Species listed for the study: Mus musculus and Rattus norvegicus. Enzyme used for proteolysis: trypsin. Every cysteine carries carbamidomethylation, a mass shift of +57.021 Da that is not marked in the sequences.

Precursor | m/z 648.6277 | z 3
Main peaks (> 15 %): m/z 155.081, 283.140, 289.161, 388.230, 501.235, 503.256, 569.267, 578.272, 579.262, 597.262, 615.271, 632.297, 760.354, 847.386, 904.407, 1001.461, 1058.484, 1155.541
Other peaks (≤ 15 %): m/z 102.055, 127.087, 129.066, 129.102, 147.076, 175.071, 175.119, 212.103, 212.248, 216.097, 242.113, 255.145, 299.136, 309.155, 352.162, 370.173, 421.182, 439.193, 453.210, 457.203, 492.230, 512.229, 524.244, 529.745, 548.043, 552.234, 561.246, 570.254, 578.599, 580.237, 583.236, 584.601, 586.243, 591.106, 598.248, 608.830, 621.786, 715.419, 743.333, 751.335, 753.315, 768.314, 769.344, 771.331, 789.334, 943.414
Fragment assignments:
  102.055 imm. E
  127.087 internal PG-CO
  129.066 internal GA
  147.076 a2
  155.081 internal PG
  175.071 b2
  175.119 y1
  212.103 internal PGG
  216.097 internal SQ
  242.113 internal SPG
  283.140 internal PGGA
  289.161 y3
  299.136 internal SPGG
  309.155 internal PGPG
  370.173 internal PGSQ
  388.230 y4
  439.193 b6-H2O
  457.203 b6
  492.230 y10-H2O 2+
  501.235 y10 2+
  503.256 y5
  524.244 internal PGPGSQ
  529.745 y11 2+
  569.267 y12-H2O 2+
  578.272 y12 2+
  615.271 y6-NH3
  621.786 y13 2+
  632.297 y6
  743.333 y7-NH3
  760.354 y7
  771.331 b10-H2O
  789.334 b10
  847.386 y8
  904.407 y9
  943.414 b12
  1001.461 y10
  1058.484 y11
  1155.541 y12
Peptide call: SSPGGASTGSPGPGSQEDVGGR
Est. probability: 0.99
Mods: none | Bond coverage: 14 of 21 | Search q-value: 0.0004 | Source protein: Microtubule cross-linking factor 1 (Mtcl1, Q3UHU5) | Residues: 276-297 | Observed mass: 1942.861 Da